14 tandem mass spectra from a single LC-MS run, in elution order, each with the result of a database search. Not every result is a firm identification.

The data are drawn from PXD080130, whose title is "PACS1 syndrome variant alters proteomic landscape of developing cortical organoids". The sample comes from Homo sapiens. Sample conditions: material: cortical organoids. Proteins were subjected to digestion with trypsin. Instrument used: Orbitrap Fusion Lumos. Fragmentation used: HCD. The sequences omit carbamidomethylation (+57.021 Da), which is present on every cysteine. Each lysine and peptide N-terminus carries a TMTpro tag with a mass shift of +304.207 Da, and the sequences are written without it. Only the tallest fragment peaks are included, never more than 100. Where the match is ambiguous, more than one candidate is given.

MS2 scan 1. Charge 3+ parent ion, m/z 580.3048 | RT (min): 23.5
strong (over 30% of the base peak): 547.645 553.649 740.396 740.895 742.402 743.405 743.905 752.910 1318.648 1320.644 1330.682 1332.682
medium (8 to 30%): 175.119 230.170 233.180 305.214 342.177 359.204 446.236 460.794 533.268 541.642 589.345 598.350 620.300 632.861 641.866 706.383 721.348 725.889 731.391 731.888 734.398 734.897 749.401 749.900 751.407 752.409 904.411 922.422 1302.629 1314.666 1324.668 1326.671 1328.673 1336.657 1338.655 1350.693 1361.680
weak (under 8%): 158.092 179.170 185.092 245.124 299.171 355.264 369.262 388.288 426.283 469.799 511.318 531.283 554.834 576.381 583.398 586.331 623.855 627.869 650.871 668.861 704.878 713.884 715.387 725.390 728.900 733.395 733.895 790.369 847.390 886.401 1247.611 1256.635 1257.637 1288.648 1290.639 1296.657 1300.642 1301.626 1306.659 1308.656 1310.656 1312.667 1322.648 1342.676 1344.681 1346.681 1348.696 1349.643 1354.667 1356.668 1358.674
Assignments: 158.092 y1-NH3 | 175.119 y1 | 245.124 y2-NH3 | 305.214 intact tag | 342.177 y3-NH3 | 359.204 y3 | 369.262 b1++ | 426.283 b3++ | 446.236 y4 | 460.794 b4-H3PO4++ | 511.318 b5-H3PO4++ | 533.268 y5 | 547.645 prec-H3PO4+++ | 554.834 b6-H3PO4++ | 598.350 b7-H3PO4++ | 620.300 y6 | 641.866 b8-H3PO4++ | 721.348 y7 | 790.369 y8-H3PO4 | 847.390 y9-H3PO4 | 904.411 y10-H3PO4
Ranking:
#1 KGGS[+79.9663]TSSSPSR (0.95)
Backbone bonds with an ion: 8 of 10
Protein: Delta(14)-sterol reductase LBR (LBR, Q14739)

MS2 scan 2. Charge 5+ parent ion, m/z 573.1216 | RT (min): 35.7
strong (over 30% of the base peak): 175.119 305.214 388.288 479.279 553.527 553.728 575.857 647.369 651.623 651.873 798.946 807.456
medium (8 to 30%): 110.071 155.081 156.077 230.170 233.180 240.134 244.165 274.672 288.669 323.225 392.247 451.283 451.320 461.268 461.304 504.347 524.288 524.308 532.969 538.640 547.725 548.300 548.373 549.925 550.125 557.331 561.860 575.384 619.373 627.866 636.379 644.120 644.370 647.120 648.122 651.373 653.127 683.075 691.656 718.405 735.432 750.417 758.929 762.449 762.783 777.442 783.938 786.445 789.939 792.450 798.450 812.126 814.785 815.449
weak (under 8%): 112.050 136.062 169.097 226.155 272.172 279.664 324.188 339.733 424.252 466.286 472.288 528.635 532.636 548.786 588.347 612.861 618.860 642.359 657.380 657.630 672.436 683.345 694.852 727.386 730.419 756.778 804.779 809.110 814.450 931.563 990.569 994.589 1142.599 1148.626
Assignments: 175.119 y1 | 240.134 internal PAA | 305.214 intact tag | 339.733 y3++ | 392.247 b1 | 451.283 a2 | 461.268 b2-H2O | 466.286 y6-H3PO4++ | 479.279 b2 | 553.527 prec-H3PO4^5 | 553.728 prec-H3PO4^5 iso1 | 575.384 internal AAK | 575.857 b6++ | 619.373 a4 | 636.379 y9-H3PO4++ | 647.369 b4 | 672.436 internal PAAK | 718.405 b5 | 730.419 y11-H3PO4++ | 758.929 y12-H3PO4++ | 807.456 y13-H3PO4++ | 931.563 y6-H3PO4
Ranking:
#1 SSPAAKPGSTPSRPSS[+79.9663]AKR (0.55)
#2 SSPAAKPGSTPSRPS[+79.9663]SAKR (0.35)
Protein: Microtubule-associated protein RP/EB family member 2 (MAPRE2, Q15555)

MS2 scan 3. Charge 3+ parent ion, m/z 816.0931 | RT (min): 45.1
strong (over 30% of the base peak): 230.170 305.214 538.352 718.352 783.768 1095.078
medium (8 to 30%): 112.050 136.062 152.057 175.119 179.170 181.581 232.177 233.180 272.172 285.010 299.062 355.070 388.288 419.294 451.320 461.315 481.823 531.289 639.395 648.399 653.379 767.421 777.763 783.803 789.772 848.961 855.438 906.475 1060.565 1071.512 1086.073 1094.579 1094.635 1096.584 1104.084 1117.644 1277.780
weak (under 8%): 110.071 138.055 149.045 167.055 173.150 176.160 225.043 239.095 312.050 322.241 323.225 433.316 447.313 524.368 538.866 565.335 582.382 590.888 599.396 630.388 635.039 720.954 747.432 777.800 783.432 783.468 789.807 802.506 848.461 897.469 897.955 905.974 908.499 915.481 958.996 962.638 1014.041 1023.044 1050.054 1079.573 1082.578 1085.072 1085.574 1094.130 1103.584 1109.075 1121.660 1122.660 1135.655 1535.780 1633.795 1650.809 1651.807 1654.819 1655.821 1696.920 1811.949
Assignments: 305.214 intact tag | 447.313 b2++ | 451.320 y1 | 461.315 b1 | 481.823 b3-H3PO4++ | 538.352 y2 | 639.395 b6-H3PO4++ | 653.379 y3 | 747.432 b8-H3PO4++ | 783.432 prec-H3PO4+++ | 848.461 b10-H3PO4++ | 848.961 b10-H3PO4++ iso1 | 855.438 y5 | 905.974 b11-H3PO4++ | 962.638 b3-H3PO4 | 1071.512 y7 | 1277.780 b6-H3PO4
Ranking:
#1 RKS[+79.9663]LSDSESDDSK (0.95)
Backbone bonds with an ion: 7 of 12
Protein: Chromobox protein homolog 3 (CBX3, Q13185)

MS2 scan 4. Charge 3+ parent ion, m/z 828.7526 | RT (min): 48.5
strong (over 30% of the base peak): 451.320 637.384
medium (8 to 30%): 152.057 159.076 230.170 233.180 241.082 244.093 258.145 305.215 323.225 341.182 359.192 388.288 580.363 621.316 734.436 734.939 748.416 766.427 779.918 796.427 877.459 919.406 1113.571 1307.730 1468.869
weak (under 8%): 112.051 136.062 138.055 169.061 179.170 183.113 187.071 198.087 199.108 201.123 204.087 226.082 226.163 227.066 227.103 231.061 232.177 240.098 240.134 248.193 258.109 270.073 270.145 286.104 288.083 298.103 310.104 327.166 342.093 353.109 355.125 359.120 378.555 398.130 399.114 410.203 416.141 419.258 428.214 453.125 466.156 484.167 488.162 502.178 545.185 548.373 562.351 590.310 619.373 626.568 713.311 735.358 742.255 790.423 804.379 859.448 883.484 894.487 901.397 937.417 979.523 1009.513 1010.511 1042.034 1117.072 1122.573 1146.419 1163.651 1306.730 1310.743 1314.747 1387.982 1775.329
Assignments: 226.163 y1++ | 305.215 intact tag | 419.258 b1 | 451.320 y1 | 562.351 y2-H2O | 580.363 y2 | 621.316 b3 | 734.436 y7++ | 735.358 b5 | 804.379 b6-H3PO4 | 883.484 y11-H3PO4++ | 919.406 b7-H3PO4
Ranking:
#1 NSDGGS[+79.9663]DPETQKEK (0.95)
Backbone bonds with an ion: 6 of 13
Protein: WW domain-binding protein 4 (WBP4, O75554)

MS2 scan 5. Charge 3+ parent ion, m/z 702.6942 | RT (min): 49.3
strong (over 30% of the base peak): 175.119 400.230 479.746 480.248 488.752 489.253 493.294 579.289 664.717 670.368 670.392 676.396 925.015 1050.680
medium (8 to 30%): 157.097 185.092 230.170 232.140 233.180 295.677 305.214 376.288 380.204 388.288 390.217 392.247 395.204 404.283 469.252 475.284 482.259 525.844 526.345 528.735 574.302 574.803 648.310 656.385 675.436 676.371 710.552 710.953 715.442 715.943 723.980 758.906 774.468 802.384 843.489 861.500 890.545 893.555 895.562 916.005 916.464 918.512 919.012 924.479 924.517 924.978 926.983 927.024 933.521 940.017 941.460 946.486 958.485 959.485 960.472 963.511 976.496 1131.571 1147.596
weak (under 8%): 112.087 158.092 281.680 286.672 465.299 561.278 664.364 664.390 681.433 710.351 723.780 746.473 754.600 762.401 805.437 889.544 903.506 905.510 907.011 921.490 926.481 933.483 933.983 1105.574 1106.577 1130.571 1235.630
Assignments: 112.087 imm R-NH3 | 158.092 y1-NH3 | 175.119 y1 | 305.214 intact tag | 390.217 y7-H3PO4++ | 392.247 b1 | 400.230 y3 | 465.299 a2 | 469.252 y4-H3PO4 | 475.284 b2-H2O | 482.259 y9-H3PO4++ | 493.294 b2 | 574.302 y11-H3PO4++ | 574.803 y11-H3PO4++ iso1 | 746.473 a5 | 774.468 b5 | 843.489 b6-H2O | 861.500 b6 | 963.511 y9-H3PO4 | 1147.596 y11-H3PO4
Ranking:
#1 STPLASPSPSPGRS[+79.9663]PQR (0.98)
Backbone bonds with an ion: 6 of 16
Protein: Protein ELYS (AHCTF1, Q8WYP5)

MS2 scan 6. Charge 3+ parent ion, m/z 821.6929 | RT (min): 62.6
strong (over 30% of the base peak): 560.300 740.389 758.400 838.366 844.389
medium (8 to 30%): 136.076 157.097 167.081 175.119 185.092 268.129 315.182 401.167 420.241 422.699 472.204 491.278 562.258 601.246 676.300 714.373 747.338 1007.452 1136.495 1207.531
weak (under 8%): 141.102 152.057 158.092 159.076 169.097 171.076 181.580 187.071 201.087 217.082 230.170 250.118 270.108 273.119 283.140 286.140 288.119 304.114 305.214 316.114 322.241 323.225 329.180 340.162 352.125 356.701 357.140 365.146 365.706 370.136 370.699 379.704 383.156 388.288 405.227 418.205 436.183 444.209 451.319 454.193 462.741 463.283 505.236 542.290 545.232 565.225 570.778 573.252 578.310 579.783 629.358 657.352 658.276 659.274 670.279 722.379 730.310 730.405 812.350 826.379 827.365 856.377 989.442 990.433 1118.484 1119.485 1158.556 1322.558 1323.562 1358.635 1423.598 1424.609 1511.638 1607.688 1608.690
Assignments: 136.076 imm Y | 141.102 internal PA-CO | 157.097 internal PS-CO | 158.092 y1-NH3 | 159.076 internal DA-CO | 167.081 internal PS-H2O | 169.097 internal PA | 175.119 y1 | 185.092 internal PS | 187.071 internal DA | 201.087 internal AE | 217.082 internal TD | 268.129 internal TPS-H2O | 270.108 internal TDA-H2O | 273.119 y2-NH3 | 283.140 internal PAN | 286.140 internal TPS | 288.119 internal TDA | 304.114 internal STD | 305.214 intact tag | 316.114 internal DAE | 340.162 internal PANG | 401.167 internal PSTD | 418.205 y4 | 420.241 b1 | 422.699 y9++ | 463.283 a2 | 472.204 internal PSTDA | 491.278 b2 | 505.236 y5 | 545.232 y6-NH3 | 560.300 b3-H3PO4 | 562.258 y6 | 601.246 internal PSTDAE | 657.352 b4-H3PO4 | 658.276 b3 | 659.274 y7-NH3 | 676.300 y7 | 730.310 y8-NH3 | 747.338 y8 | 758.400 b5-H3PO4 | 826.379 y9-H2O | 827.365 y9-NH3 | 838.366 b5-H2O | 844.389 y9 | 856.377 b5 | 989.442 y10-H2O | 990.433 y10-NH3 | 1007.452 y10 | 1118.484 y11-H2O | 1119.485 y11-H2O iso1 | 1136.495 y11 | 1158.556 b9-H3PO4 | 1207.531 y12 | 1322.558 y13 | 1323.562 y13 iso1 | 1358.635 b11-H3PO4 | 1423.598 y14 | 1424.609 y14 iso1 | 1607.688 y16
Ranking:
#1 DAS[+79.9663]PTPSTDAEYPANGSGADR (0.99)
Backbone bonds with an ion: 16 of 20
Protein: Cytoplasmic protein NCK2 (NCK2, O43639)

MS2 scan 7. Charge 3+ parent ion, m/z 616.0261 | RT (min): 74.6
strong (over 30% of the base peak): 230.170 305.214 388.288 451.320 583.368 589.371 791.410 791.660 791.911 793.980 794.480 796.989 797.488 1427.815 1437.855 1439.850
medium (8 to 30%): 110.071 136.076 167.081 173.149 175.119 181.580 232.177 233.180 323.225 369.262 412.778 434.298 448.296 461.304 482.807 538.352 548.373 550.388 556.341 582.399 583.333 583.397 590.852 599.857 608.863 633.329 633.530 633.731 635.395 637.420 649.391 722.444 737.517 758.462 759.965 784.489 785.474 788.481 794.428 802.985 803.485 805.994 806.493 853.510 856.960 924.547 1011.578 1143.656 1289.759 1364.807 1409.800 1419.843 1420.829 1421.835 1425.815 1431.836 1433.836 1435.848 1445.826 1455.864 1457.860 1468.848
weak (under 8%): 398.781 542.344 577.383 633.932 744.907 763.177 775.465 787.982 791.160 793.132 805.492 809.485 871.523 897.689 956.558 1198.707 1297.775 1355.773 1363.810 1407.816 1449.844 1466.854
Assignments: 305.214 intact tag | 369.262 b1++ | 412.778 b2++ | 434.298 y1-NH3 | 448.296 b3++ | 451.320 y1 | 482.807 b4-H3PO4++ | 550.388 y2 | 556.341 b5-H3PO4++ | 583.368 prec-H3PO4+++ | 599.857 b6-H3PO4++ | 637.420 y3 | 649.391 b7-H3PO4++ | 737.517 b1 | 784.489 y4 | 853.510 y5-H3PO4 | 924.547 y6-H3PO4 | 1011.578 y7-H3PO4 | 1198.707 b6-H3PO4 | 1297.775 b7-H3PO4
Ranking:
#1 KSAS[+79.9663]FSVK (0.99)
Backbone bonds with an ion: 7 of 7
Protein: Calmodulin-regulated spectrin-associated protein 2 (CAMSAP2, Q08AD1)

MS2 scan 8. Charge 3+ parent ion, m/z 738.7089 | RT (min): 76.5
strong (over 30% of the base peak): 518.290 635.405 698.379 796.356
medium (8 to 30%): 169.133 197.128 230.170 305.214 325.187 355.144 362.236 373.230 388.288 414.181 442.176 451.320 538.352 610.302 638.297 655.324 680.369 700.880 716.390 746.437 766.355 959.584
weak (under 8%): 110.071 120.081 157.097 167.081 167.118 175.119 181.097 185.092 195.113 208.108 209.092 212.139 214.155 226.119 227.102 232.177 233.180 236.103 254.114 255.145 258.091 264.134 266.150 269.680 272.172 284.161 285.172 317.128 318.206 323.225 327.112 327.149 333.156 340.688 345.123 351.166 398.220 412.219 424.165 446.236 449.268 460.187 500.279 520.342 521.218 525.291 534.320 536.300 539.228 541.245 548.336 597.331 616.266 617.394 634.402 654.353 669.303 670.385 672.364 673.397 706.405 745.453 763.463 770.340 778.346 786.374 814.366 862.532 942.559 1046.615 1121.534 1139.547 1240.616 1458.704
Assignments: 157.097 internal SP-CO | 167.081 internal SP-H2O | 167.118 internal PP-CO | 169.133 internal PV-CO | 185.092 internal SP | 195.113 internal PP | 197.128 internal PV | 226.119 internal QP | 258.091 internal PC | 266.150 internal SPV-H2O | 269.680 y2++ | 284.161 internal SPV | 305.214 intact tag | 318.206 y3++ | 325.187 internal PVQ | 327.112 internal PCS-H2O | 345.123 internal PCS | 355.144 internal PPC | 362.236 b1 | 373.230 y4-H2O++ | 412.219 internal SPVQ | 442.176 internal PPCS | 449.268 b2 | 451.320 y1 | 518.290 b3-H3PO4 | 520.342 y2-H2O | 538.352 y2 | 539.228 internal PPCSP | 541.245 internal PCSPV | 616.266 b3 | 617.394 y3-H2O | 635.405 y3 | 638.297 internal PPCSPV | 669.303 internal PCSPVQ | 700.880 y10++ | 716.390 b5-H3PO4 | 745.453 y4-H2O | 746.437 y4-NH3 | 763.463 y4 | 786.374 a5 | 796.356 b5-H2O | 814.366 b5 | 862.532 y5 | 942.559 y6-NH3 | 959.584 y6 | 1046.615 y7
Ranking:
#1 GSS[+79.9663]PTPPCSPVQPSK (0.95)
Backbone bonds with an ion: 11 of 14
Protein: Double-stranded RNA-binding protein Staufen homolog 2 (STAU2, Q9NUL3)

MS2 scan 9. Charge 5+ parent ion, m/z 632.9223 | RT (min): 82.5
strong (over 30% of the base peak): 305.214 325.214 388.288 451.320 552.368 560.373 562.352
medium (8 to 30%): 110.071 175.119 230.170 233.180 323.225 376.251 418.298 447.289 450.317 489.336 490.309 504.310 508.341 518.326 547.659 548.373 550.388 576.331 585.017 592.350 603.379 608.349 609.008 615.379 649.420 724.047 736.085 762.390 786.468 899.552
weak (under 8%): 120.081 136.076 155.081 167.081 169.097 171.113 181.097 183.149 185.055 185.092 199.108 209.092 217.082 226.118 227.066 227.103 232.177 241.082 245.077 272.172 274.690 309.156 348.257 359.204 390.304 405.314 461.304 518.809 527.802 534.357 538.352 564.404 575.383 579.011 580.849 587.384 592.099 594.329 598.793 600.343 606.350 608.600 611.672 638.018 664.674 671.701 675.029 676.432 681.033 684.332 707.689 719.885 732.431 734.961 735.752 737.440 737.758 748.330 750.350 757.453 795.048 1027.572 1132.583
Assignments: 110.071 imm H | 305.214 intact tag | 325.214 y3++ | 390.304 a1 | 418.298 b1 | 451.320 y1 | 489.336 b2 | 490.309 b8+++ | 518.809 b7++ | 534.357 y2-H2O | 547.659 b10+++ | 552.368 y2 | 560.373 b3 | 649.420 y3 | 734.961 b8++ | 786.468 b5 | 795.048 b16+++ | 899.552 b6
Ranking:
#1 IAAPELHKGDS[+79.9663]DSEEDEPTK (0.50)
#2 IAAPELHKGDSDS[+79.9663]EEDEPTK (0.45)
Protein: Proline-rich protein PRCC (PRCC, Q92733)

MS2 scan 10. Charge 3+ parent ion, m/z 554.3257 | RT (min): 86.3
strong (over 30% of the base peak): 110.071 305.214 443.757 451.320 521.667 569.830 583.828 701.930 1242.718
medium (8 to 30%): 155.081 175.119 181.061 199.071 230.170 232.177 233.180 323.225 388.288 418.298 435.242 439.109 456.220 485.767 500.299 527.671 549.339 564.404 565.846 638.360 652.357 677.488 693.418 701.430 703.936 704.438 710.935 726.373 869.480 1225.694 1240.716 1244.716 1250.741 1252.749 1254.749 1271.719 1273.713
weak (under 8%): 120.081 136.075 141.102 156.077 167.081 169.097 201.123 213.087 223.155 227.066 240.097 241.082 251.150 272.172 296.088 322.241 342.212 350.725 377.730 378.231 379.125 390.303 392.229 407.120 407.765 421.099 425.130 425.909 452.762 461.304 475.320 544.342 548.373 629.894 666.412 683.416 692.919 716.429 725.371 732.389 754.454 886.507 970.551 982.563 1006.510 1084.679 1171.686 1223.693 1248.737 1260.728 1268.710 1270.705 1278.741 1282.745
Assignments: 305.214 intact tag | 350.725 b4-H3PO4++ | 390.303 a1 | 418.298 b1 | 443.757 b6-H3PO4++ | 451.320 y1 | 475.320 b2 | 500.299 b7-H3PO4++ | 521.667 prec-H3PO4+++ | 544.342 b3-H3PO4 | 564.404 y2 | 677.488 y3 | 886.507 b6-H3PO4
Ranking:
#1 LGS[+79.9663]RADLIK (0.99)
Backbone bonds with an ion: 5 of 8
Protein: Inactive hydroxysteroid dehydrogenase-like protein 1 (HSDL1, Q3SXM5)

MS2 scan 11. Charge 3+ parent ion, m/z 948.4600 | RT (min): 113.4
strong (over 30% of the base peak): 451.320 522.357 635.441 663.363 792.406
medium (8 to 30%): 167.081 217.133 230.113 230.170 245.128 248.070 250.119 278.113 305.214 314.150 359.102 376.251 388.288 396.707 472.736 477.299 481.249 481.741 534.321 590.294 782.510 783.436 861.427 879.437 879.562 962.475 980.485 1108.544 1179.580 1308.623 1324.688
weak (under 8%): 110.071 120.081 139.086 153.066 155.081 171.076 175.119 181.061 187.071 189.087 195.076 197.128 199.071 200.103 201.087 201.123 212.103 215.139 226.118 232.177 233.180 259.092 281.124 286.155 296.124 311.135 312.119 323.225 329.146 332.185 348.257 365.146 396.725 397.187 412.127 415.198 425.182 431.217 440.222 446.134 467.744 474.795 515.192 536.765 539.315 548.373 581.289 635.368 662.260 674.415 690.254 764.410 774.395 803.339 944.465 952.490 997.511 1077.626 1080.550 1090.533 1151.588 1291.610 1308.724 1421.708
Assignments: 120.081 imm F | 171.076 internal ST-H2O | 187.071 internal GE | 189.087 internal ST | 200.103 internal QA | 201.087 internal AE | 201.123 internal IS | 212.103 internal TQ-H2O | 217.133 internal PF-CO | 230.113 internal TQ | 245.128 internal PF | 248.070 internal SC | 259.092 internal EE | 305.214 intact tag | 311.135 internal QAE-H2O | 329.146 internal QAE | 348.257 a1 | 376.251 b1 | 412.127 internal S[+79.9663]PF | 451.320 y1 | 474.795 y6-H3PO4++ | 477.299 b2 | 522.357 y2 | 534.321 b3 | 539.315 y7-H3PO4++ | 635.368 a4 | 635.441 y3 | 663.363 b4 | 764.410 a5 | 774.395 b5-H2O | 782.510 y4 | 792.406 b5 | 861.427 b6-H2O | 879.437 b6 | 879.562 y5 | 952.490 a7 | 962.475 b7-H2O | 980.485 b7 | 1077.626 y7-H3PO4 | 1080.550 a8 | 1090.533 b8-H2O | 1108.544 b8 | 1151.588 a9 | 1179.580 b9 | 1308.623 b10 | 1324.688 y9-H3PO4 | 1421.708 b11
Ranking:
#1 ATGEESTQAEISCES[+79.9663]PFLAK (0.98)
Backbone bonds with an ion: 16 of 19
Protein: Microtubule-associated protein 2 (MAP2, P11137)

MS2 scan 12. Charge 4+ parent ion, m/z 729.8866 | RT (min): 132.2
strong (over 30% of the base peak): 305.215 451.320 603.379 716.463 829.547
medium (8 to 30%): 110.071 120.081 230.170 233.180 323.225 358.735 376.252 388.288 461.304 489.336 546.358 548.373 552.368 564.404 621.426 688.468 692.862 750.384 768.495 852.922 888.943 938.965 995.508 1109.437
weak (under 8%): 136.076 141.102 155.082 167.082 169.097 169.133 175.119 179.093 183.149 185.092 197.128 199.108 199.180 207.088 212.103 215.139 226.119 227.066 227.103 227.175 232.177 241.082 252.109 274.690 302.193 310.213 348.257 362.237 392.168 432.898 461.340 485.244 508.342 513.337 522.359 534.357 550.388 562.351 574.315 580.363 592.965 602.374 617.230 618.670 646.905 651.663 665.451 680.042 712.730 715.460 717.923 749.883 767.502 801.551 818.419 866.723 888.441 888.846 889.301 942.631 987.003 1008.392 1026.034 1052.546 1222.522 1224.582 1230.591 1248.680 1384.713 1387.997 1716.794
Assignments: 305.215 intact tag | 348.257 a1 | 376.252 b1 | 451.320 y1 | 461.340 a2 | 489.336 b2 | 603.379 b3 | 688.468 a4 | 716.463 b4 | 801.551 a5 | 829.547 b5 | 942.631 b6
Ranking:
#1 AINILLEGNSDTTSWETVGCK (0.90)
Backbone bonds with an ion: 7 of 20
Protein: Ubiquitin-associated protein 2 (UBAP2, Q5T6F2)

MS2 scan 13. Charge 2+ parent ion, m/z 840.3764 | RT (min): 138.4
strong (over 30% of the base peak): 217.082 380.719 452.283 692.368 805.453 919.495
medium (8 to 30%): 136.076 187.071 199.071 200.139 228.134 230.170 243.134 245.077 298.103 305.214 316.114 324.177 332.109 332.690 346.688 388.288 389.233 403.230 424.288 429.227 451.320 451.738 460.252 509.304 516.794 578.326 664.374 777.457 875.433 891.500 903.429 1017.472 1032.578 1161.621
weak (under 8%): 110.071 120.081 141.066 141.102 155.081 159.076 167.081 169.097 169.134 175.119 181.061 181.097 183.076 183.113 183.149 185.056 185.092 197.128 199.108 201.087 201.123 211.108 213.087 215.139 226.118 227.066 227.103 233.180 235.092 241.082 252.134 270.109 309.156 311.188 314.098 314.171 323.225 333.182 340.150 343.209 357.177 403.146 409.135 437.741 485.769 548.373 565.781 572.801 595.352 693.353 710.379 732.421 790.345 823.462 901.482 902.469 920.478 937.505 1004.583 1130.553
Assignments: 120.081 imm F | 217.082 y2-H2O | 235.092 y2 | 298.103 internal EAD-H2O | 305.214 intact tag | 314.171 internal LEA | 316.114 internal EAD | 332.109 y3-H2O | 357.177 internal NLE | 403.146 y4-H2O | 424.288 a1 | 452.283 b1 | 509.304 b2 | 578.326 b3-H3PO4 | 692.368 b4-H3PO4 | 790.345 b4 | 805.453 b5-H3PO4 | 875.433 a5 | 903.429 b5 | 919.495 b6-H3PO4 | 1017.472 b6 | 1032.578 b7-H3PO4 | 1130.553 b7 | 1161.621 b8-H3PO4
Ranking:
#1 FGS[+79.9663]NINLEADES (0.99)
Backbone bonds with an ion: 7 of 11
Protein: Prefoldin subunit 4 (PFDN4, Q9NQP4)

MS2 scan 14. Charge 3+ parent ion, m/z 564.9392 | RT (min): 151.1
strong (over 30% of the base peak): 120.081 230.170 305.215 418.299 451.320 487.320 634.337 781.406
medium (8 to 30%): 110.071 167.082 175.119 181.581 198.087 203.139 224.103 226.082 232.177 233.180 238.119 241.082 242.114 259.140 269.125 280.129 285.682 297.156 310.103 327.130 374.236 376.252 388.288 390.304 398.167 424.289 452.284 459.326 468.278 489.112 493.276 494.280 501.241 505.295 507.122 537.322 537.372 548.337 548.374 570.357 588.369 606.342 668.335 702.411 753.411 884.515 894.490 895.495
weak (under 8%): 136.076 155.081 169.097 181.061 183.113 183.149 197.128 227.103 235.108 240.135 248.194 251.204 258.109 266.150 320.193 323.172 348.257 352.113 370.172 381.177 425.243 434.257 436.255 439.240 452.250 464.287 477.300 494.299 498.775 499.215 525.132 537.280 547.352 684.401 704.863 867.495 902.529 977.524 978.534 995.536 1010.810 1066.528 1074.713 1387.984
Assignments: 120.081 imm F | 203.139 y2 | 305.215 intact tag | 348.257 a1 | 376.252 b1 | 477.300 a2 | 505.295 b2 | 606.342 a3 | 634.337 b3 | 753.411 a4 | 781.406 b4 | 894.490 b5 | 977.524 b6-H2O | 978.534 b6-H2O iso1 | 995.536 b6
Ranking:
#1 AEEFLTAS[+79.9663]QEAL (0.95)
Backbone bonds with an ion: 7 of 11
Protein: Serine/threonine-protein phosphatase 2A 56 kDa regulatory subunit delta isoform (PPP2R5D, Q14738)